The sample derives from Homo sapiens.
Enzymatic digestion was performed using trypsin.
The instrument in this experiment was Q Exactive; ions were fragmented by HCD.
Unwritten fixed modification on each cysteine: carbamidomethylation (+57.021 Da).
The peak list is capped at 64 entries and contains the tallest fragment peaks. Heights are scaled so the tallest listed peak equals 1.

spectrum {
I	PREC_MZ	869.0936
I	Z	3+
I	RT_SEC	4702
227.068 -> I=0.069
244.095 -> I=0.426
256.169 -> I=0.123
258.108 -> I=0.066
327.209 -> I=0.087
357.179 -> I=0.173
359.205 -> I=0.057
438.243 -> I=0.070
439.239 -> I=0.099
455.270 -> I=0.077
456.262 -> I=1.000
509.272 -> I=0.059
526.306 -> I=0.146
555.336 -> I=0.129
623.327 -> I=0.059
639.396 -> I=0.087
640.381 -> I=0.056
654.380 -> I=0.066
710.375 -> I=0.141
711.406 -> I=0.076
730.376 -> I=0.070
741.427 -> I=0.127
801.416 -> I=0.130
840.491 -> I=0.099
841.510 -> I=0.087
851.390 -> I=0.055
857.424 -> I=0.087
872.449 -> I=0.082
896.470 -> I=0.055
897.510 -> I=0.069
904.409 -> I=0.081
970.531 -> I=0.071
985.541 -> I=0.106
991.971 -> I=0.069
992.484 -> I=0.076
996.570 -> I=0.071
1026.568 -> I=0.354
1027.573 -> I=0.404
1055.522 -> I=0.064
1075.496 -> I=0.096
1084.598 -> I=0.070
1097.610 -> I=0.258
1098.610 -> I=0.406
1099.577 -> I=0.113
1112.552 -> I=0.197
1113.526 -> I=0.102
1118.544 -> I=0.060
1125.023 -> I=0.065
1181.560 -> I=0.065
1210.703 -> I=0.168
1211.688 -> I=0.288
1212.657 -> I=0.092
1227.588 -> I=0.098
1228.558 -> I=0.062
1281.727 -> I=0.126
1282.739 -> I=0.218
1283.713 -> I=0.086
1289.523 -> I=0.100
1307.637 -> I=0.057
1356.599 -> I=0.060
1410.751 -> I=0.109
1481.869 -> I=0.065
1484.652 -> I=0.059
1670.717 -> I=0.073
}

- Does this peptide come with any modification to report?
  Yes, it has deamidation on N12.

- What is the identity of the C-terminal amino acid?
  R (arginine).

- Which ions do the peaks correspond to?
  - 623.327: y5
- 857.424: y7
- 1055.522: y9
- 1112.552: y10
- 1227.588: y11
- 1356.599: y12
- 1484.652: y13
- 1670.717: y14
- 904.409: y15^2+
- 1075.496: y18^2+
- 1125.023: y19^2+
- 1181.560: y20^2+
- 244.095: b2
- 357.179: b3
- 991.971: b17^2+
- 227.068: b2-NH3
- 438.243: b4-H2O

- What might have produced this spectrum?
  DQLVTQLHWQEN[+0.9840]GPTFSSTPYR [good]

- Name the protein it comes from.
  Guanine nucleotide-exchange factor SEC12 (PREB, Q9HCU5), residues 225 to 246.